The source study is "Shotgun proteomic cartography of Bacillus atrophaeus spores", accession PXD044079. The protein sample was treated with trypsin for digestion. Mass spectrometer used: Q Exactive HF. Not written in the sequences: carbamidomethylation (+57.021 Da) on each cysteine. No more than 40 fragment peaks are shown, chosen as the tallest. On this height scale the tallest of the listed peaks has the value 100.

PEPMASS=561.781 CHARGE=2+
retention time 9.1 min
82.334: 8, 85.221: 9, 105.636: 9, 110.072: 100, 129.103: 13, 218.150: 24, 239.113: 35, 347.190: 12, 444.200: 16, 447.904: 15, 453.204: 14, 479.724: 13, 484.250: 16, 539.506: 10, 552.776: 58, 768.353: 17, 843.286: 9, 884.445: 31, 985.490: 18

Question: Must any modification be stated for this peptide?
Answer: No, nothing to report.

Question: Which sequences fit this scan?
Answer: HTSELAHEAK
ID confidence: high
Next best: none in contention

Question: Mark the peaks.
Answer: [(218.150, "y2 +AK"), (347.190, "y3 +E"), (484.250, "y4 +H"), (884.445, "y8"), (985.490, "y9 +T"), (239.113, "b2 +HT"), (453.204, "b8^2"), (129.103, "y1-H2O"), (444.200, "b8-H2O^2"), (479.724, "b9-H2O^2"), (552.776, "prec-H2O^2"), (110.072, "H immonium")]

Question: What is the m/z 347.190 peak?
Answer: At m/z 347.190: y3, corresponding to the last 3 residues (EAK), charge 1+.